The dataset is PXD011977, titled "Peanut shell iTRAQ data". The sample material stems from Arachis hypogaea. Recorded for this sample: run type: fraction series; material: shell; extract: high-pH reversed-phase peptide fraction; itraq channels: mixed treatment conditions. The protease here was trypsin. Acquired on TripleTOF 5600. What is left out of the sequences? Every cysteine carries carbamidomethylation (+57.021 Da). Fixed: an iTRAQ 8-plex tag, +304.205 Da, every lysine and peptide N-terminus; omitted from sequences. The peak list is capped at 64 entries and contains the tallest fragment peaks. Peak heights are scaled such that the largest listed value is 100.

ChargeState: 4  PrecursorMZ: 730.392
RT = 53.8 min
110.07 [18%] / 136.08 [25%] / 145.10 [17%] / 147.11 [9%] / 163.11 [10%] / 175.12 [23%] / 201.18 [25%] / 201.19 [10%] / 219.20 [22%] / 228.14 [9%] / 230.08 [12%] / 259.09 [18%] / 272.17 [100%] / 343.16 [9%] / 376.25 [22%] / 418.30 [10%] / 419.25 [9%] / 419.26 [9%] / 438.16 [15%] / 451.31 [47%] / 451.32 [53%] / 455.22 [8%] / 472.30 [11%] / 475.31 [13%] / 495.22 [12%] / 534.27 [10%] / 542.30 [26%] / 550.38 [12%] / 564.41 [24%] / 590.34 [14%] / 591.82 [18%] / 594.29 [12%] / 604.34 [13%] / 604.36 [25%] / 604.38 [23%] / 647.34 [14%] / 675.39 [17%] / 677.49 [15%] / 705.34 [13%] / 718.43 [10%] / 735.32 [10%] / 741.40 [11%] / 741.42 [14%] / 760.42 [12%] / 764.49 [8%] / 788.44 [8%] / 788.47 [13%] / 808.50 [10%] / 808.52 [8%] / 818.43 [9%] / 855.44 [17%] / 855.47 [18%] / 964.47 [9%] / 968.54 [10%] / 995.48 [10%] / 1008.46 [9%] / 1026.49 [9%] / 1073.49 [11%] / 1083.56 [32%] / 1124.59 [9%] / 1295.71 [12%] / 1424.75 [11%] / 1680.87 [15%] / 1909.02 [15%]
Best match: AVEALIEGRPNPEIDSYLIFDPR
Match confidence: 99%
Modified residues: only the fixed ones
Formula: C125[13C]7H208N33[15N]O40
Calculated monoisotopic mass: 2917.5492 Da
Bond coverage: 11 of 22
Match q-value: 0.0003
Neutral mass: 2917.539 Da
Order not fixed by the main ion series: I6-D15, S16-Y17, F20-D21
Fragment ions: 136.08 is immonium Y, 175.12 is y1, 272.17 is y2, 376.25 is b1, 475.31 is b2, 534.27 is y4, 604.36 is b3, 647.34 is y5, 675.39 is b4, 760.42 is y6, 788.47 is b5, 1909.02 is b15